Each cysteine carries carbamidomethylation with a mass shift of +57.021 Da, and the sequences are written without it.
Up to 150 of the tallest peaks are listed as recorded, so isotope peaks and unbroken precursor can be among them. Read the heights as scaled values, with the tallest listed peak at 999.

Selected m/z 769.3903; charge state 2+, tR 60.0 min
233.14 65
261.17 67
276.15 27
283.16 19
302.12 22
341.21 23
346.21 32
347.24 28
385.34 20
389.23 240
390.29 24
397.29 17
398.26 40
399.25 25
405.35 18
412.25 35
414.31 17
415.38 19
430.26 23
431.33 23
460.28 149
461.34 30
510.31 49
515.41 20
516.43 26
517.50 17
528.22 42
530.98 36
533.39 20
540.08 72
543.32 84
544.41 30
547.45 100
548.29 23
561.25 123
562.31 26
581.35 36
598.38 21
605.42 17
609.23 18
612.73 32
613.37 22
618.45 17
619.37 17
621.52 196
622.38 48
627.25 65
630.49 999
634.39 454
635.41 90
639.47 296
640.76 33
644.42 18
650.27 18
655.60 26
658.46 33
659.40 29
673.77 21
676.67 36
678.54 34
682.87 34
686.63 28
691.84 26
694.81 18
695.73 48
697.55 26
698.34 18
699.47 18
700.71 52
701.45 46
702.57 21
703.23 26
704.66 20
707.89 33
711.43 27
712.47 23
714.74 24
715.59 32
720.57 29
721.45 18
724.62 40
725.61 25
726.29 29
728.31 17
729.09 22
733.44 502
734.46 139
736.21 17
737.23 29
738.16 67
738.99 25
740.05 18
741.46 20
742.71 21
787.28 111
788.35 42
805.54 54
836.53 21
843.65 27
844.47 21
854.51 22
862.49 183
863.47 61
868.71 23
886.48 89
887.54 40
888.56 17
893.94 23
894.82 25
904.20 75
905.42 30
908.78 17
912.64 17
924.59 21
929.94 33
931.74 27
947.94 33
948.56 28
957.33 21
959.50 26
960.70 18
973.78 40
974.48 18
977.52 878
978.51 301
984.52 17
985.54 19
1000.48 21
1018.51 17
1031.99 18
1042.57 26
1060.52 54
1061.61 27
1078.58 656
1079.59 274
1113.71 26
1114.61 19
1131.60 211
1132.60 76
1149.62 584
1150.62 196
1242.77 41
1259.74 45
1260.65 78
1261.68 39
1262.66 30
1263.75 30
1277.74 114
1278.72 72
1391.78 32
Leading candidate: FIQATN(deam)EVSSALEK
Assignment confidence: near certain
Modifications: deamidation on N6 | Molecular formula: C67H108N16O25 | Calculated monoisotopic mass: 1536.7672 Da | Precursor error: -0.7 ppm | Explained intensity: 68% | Bonds covered: 10 of 13 | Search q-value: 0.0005 | Order not shown by the fragments: F1-I2, S10-L12
Labelled peaks: y12-H2O²⁺ 630.49 | y9 977.52 | y10 1078.58 | y11 1149.62 | y7 733.44 | y6 634.39 | y9 iso1 978.51 | y12²⁺ 639.47 | y10 iso1 1079.59 | y3 or b3 389.23 | b11-H2O or y11-H2O 1131.60 | y11 iso1 1150.62 | y8 862.49 | y4 or b4 460.28 | y7 iso1 734.46 | b5 561.25 | y12 1277.74 | b7-H2O 787.28 | y5 547.45 | y6 iso1 635.41 | b8-H2O 886.48 | b5-H2O 543.32 | y12-NH3 1260.65 | y12 iso1 1278.72 | b2 261.17 | a2 233.14 | y8 iso1 863.47 | y12-H2O 1259.74 | y12-NH3 iso1 1261.68 | b13 1391.78 | y2 276.15 | b5 iso1 562.31 | y9-H2O 959.50 | y5 iso1 548.29 | y9-H2O iso1 960.70

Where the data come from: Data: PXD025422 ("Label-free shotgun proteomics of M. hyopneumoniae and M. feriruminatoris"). The study's record names Mesomycoplasma hyopneumoniae 232 and Mycoplasma feriruminatoris. The sample: strain: 232; material: cells; medium: Hayflick medium without glucose with 0.5% sodium pyruvate; time: 48 h growth. Proteins were digested with trypsin. The measurements used LTQ Orbitrap Velos as the mass spectrometer and CID for fragmentation. MS2 resolution: low (0.5 m/z tolerance).